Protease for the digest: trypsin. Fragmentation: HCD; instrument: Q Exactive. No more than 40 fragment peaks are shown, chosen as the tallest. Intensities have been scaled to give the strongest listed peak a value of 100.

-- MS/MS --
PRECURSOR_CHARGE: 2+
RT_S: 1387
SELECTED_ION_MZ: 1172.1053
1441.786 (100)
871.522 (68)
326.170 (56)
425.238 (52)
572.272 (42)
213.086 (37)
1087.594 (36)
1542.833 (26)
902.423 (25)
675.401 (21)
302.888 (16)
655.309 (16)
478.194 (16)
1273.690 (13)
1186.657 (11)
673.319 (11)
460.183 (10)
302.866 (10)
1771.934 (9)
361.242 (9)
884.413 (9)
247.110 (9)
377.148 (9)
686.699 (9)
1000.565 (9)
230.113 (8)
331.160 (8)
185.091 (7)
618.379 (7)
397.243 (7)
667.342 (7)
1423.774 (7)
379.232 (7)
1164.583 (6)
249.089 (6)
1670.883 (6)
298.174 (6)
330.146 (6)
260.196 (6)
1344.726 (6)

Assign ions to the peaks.
260.196 y2+ | 361.242 y3+ | 618.379 y6+ | 675.401 y7+ | 871.522 y9+ | 1000.565 y10+ | 1087.594 y11+ | 1186.657 y12+ | 1273.690 y13+ | 1344.726 y14+ | 1441.786 y15+ | 1542.833 y16+ | 1670.883 y17+ | 1771.934 y18+ | 572.272 b5+ | 673.319 b6+ | 902.423 b8+ | 1423.774 y15-H2O+ | 655.309 b6-H2O+ | 884.413 b8-H2O+ | 230.113 internal TQ | 326.170 internal EPV | 331.160 internal TQT

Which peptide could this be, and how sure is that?
[Acetyl]-ADIVMTQTPASVSEPVGGTVTIK
Conf.: 99%

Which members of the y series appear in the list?
y2, y3, y6, y7, y9, y10, y11, y12, y13, y14, y15, y16, y17 and y18.

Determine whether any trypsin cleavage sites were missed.
There are none.

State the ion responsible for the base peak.
The identity of the m/z 1441.786 peak is y15+: the last 15 residues (PASVSEPVGGTVTIK), charge 1+.